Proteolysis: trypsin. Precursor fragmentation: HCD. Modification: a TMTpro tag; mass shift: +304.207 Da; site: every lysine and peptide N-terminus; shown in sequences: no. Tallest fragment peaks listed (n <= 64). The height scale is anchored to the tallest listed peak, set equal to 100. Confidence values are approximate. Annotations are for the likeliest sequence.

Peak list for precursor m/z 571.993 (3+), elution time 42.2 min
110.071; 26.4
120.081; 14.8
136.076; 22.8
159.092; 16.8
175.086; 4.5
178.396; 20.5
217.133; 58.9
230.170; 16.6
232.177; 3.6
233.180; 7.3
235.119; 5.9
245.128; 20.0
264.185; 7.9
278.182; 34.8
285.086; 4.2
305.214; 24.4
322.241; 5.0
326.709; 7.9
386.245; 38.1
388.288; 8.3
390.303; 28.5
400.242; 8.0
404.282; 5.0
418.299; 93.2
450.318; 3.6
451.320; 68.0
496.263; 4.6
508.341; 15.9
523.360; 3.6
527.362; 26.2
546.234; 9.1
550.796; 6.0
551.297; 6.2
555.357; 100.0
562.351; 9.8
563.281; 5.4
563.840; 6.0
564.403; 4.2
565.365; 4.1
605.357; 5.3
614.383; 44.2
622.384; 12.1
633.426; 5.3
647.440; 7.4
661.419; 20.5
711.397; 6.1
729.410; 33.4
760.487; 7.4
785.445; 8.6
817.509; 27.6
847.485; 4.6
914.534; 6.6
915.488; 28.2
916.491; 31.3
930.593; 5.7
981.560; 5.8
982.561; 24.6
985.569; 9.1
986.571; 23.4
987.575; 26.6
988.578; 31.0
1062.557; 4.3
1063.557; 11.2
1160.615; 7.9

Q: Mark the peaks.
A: 451.320 [y1 +K] | 614.383 [y2 +Y] | 729.410 [y3 +D] | 915.488 [y4 +W] | 1062.557 [y5 +F] | 418.299 [b1 +I] | 555.357 [b2 +H] | 278.182 [b2++] | 326.709 [b3++ +P] | 400.242 [b4++ +F] | 550.796 [b6++ +WD] | 711.397 [y3-H2O] | 390.303 [a1] | 527.362 [a2] | 217.133 [PF-CO internal] | 235.119 [HP internal] | 245.128 [PF internal] | 546.234 [PFWD internal] | 110.071 [imm(H)] | 120.081 [imm(F)] | 136.076 [imm(Y)] | 159.092 [imm(W)] | 305.214 [tag ion] | 551.297 [b6++ M+1] | 916.491 [y4 M+1]

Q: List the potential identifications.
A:
#1 IHPFWDYK 0.99

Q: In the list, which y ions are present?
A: y1, y2, y3, y4 and y5.